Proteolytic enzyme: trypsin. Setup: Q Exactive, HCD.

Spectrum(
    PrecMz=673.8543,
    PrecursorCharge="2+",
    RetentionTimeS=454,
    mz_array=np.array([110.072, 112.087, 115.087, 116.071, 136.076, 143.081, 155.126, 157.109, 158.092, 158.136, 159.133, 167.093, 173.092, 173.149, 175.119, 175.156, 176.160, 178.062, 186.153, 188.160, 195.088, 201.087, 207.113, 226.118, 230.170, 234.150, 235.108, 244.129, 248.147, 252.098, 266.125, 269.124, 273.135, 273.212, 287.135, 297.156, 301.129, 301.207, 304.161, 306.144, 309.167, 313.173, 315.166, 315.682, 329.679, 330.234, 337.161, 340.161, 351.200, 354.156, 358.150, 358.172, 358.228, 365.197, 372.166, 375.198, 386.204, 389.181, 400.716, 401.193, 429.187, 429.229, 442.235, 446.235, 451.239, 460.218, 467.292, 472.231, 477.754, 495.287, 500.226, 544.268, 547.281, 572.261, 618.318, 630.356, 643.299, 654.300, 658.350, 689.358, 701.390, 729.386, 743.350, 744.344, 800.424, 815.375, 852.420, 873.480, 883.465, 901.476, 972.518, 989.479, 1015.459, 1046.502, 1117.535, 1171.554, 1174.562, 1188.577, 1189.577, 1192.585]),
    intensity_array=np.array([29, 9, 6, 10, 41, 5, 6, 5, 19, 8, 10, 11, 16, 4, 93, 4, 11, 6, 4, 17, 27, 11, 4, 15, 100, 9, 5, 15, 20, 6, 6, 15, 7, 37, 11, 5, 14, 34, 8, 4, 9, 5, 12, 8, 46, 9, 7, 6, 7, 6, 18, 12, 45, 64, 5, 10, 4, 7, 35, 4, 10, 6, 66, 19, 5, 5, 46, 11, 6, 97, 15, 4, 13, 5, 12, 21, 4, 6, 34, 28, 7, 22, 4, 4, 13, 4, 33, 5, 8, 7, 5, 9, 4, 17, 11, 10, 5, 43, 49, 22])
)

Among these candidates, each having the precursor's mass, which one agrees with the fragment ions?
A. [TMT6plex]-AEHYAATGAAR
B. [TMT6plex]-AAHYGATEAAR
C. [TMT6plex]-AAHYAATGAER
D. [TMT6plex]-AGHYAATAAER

Result: D, [TMT6plex]-AGHYAATAAER.

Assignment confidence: 0.99
Peak assignments: 230.170: cleaved tag | 495.287: b3 | 175.119: y1 | 442.235: b7-H2O^2+ | 365.197: b5^2+ | 467.292: a3 | 358.228: b2 | 136.076: Imm-Y | 273.212: a1 | 400.716: b6^2+ | 301.207: b1 | 658.350: b4 | 852.420: y8 | 110.072: Imm-H | 689.358: y7 | 195.088: internal GH | 729.386: b5 | 630.356: a4 | 446.235: y4 | 158.092: y1-NH3 | 358.150: internal GHY | 1046.502: y10 | 173.092: internal AT | 226.118: internal AAT-H2O | 244.129: internal AAT | 301.129: internal HY | 800.424: b6 | 547.281: y5 | 358.172: y3-NH3 | 618.318: y6 | 315.166: internal AATA | 287.135: y2-NH3 | 201.087: internal AE | 167.093: internal GH-CO | 429.187: internal GHYA | 375.198: y3 | 330.234: a2 | 989.479: y9 | 112.087: Imm-R-NH3 | 304.161: y2 | 883.465: b7-H2O | 701.390: a5 | 273.135: internal HY-CO | 901.476: b7 | 115.087: internal AA-CO | 477.754: b8-H2O^2+ | 235.108: internal YA | 157.109: y1-H2O | 143.081: internal AA | 372.166: internal HYA | 873.480: a7 | 451.239: b7^2+ | 972.518: b8 | 306.144: internal YAA | 207.113: internal YA-CO